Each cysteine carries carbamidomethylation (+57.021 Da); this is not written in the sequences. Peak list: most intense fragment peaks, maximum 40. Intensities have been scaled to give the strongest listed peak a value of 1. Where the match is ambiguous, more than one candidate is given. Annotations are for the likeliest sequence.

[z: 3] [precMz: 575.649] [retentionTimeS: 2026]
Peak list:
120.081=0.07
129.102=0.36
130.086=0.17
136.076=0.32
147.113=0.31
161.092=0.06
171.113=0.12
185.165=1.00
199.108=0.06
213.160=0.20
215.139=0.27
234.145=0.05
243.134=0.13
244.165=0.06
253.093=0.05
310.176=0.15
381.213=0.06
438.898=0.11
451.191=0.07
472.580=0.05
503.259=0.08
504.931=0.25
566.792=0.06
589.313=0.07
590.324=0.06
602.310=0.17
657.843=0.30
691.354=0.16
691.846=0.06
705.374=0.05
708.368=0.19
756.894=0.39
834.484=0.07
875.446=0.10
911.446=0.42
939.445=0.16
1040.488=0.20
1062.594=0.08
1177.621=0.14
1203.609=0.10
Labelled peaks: 147.113 y1, 310.176 y2, 381.213 y3, 834.484 y7, 1062.594 y9, 1177.621 y10, 589.313 y10++, 657.843 y11++, 708.368 y12++, 472.580 y12+++, 756.894 y13++, 504.931 y13+++, 213.160 b2, 129.102 y1-H2O, 130.086 y1-NH3, 185.165 a2, 171.113 int VA, 199.108 int PT, 253.093 int HD, 451.191 int PTHD, 136.076 imm Y
Call: VIPTHDIDRPTVAYK
Estimated confidence: 99%
Other candidates: n/a
Formula: C78H125N21O23 | Calculated monoisotopic mass: 1723.9257 Da | Bond coverage: 9 of 14 | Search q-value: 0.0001 | Protein: DUF7033 domain-containing protein (Ferpe_0111, H9U9S9) | Protein positions: 194-208 | Taxon: Fervidobacterium pennivorans | Precursor neutral mass: 1723.925 Da

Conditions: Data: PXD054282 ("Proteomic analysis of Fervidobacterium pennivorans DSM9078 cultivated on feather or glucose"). The sample is from Fervidobacterium pennivorans DSM 9078. Conditions of this sample: strain: DSM 9078; genome: CP003260. The sample was digested using trypsin. The experiment used Orbitrap Exploris 480 as its mass spectrometer.